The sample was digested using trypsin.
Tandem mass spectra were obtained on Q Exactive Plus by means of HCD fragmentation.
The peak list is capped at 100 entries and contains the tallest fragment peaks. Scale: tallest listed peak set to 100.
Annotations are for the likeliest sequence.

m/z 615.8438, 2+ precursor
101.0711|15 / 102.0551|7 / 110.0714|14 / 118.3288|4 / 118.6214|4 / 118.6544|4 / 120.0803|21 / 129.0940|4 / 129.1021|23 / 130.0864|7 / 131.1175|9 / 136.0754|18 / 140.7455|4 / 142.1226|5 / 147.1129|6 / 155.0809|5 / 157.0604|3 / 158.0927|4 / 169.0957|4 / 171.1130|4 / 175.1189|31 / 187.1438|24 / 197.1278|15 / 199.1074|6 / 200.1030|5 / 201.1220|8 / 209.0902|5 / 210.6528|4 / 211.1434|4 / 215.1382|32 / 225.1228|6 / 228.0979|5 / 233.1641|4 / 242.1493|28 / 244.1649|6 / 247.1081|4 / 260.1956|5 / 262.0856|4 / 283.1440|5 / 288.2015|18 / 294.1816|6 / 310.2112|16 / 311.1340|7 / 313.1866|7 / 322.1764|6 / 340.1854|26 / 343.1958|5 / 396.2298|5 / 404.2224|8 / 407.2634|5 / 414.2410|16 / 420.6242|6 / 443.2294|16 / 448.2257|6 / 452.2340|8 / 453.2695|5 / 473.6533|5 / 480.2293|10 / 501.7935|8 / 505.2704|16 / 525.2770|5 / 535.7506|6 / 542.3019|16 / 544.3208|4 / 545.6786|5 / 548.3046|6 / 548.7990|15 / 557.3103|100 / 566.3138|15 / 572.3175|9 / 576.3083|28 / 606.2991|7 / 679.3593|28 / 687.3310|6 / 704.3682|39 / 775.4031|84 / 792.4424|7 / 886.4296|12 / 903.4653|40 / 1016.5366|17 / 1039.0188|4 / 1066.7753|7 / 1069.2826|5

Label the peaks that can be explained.
| m/z | ion |
|---|---|
| 175.1189 | y1 +R |
| 404.2224 | y4 +SAA |
| 505.2704 | y5 +T |
| 576.3083 | y6 +A |
| 704.3682 | y7 +Q |
| 775.4031 | y8 +A |
| 903.4653 | y9 +Q |
| 452.2340 | y9^2+ |
| 1016.5366 | y10 +L |
| 215.1382 | b2 +LT |
| 158.0927 | y1-17 |
| 687.3310 | y7-17 |
| 886.4296 | y9-17 |
| 443.2294 | y9-18^2+ |
| 197.1278 | b2-18 |
| 310.2112 | b3-18 |
| 187.1438 | a2 |
| 313.1866 | internal LQA |
| 343.1958 | internal TLQ |
| 101.0711 | immonium Q |

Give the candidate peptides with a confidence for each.
LTLQAQATSAAR
Estimated probability: 0.99

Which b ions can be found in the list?
b2.

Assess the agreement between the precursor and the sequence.
Theoretical m/z 615.8437; mass error +0.2 ppm.

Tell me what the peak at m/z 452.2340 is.
The m/z 452.2340 peak is y9^2+, meaning the last 9 residues (QAQATSAAR), charge 2+.

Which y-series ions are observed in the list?
y1, y4, y5, y6, y7, y8, y9 and y10.